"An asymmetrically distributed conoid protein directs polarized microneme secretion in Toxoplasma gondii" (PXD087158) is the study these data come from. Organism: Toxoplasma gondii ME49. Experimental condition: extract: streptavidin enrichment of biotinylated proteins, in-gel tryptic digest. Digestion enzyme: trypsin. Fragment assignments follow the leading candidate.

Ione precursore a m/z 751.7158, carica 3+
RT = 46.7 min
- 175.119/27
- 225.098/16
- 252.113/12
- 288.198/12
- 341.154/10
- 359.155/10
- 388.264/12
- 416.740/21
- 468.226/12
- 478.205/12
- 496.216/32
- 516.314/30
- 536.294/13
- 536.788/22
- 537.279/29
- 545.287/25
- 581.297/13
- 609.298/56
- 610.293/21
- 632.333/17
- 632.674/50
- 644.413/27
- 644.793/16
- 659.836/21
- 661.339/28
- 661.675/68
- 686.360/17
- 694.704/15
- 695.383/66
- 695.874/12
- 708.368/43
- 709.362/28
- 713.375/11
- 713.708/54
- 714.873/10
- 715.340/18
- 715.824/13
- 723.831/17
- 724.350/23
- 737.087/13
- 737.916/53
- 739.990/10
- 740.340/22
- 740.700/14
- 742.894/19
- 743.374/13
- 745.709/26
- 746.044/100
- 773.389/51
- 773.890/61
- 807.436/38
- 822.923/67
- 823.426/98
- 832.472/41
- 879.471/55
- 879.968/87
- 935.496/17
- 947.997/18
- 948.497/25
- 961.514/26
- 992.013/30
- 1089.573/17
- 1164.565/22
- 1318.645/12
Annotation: 175.119 is y(1) +R, 516.314 is y(4) +EVL, 644.413 is y(5) +K, 832.472 is y(7) +GM, 416.740 is y(7) 2+, 961.514 is y(8) +E, 1089.573 is y(9) +Q, 545.287 is y(9) 2+, 1318.645 is y(11) +ND, 773.389 is y(13) 2+ +VQ, 822.923 is y(14) 2+ +V, 879.471 is y(15) 2+ +L, 947.997 is y(16) 2+ +H, 661.339 is y(17) 3+ +S, 713.375 is y(19) 3+ +GV, 359.155 is b(4), 496.216 is b(5) +H, 609.298 is b(6) +L, 708.368 is b(7) +V, 807.436 is b(8) +V, 935.496 is b(9) +Q, 1164.565 is b(11) +ND, 715.340 is y(12)-NH3 2+, 478.205 is b(5)-H2O, 745.709 is p-H2O 3+, 746.044 is p-NH3 3+, 225.098 is internal SH, 773.890 is y(13) 2+ iso1, 823.426 is y(14) 2+ iso1, 879.968 is y(15) 2+ iso1, 948.497 is y(16) 2+ iso1
Matches:
  N(+0.98)GVSHLVVQNDQEGMKEVLR (95%)
PTMs: deamidation on N1
Elemental formula: C94H157N29O33S
Calculated monoisotopic mass: 2252.1219 Da
Backbone bonds with an ion: 14 of 19
Protein: Acetyl-CoA carboxylase ACC1 (ACC1, S8FE00)
Precursor neutral mass: 2252.126 Da
Order not shown by the fragments: G2-V3, N10-D11, G14-M15, E17-L19